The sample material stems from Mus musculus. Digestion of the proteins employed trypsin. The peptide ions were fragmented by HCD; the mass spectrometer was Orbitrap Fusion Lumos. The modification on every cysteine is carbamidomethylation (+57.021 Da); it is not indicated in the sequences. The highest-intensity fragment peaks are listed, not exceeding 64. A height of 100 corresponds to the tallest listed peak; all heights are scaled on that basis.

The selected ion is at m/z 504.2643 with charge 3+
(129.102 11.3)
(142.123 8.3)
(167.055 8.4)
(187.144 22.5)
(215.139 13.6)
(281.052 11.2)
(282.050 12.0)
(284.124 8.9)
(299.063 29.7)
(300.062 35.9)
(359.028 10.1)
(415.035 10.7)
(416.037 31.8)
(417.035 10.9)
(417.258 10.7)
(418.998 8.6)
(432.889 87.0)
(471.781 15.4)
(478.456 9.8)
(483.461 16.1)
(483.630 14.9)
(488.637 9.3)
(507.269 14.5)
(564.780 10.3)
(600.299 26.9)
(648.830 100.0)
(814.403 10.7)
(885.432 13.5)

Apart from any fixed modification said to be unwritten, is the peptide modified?
Yes. Reportable: a diglycine remnant of ubiquitin on K11.

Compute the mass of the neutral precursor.
Evaluating 3 × (m/z − 1.00728) gives 1509.771 Da.

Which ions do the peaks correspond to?
  417.258 y2 +K(gg)R
  814.403 y5 +EHM
  885.432 y6 +A
  507.269 y7++ +K
  564.780 y8++ +D
  600.299 y9++ +A
  648.830 y10++ +P
  432.889 y10+++
  215.139 b2 +LT
  187.144 a2
  284.124 internal PAD

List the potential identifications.
LTPADKAEHMK(gg)R
Probability: 99%
Alternative assignments: none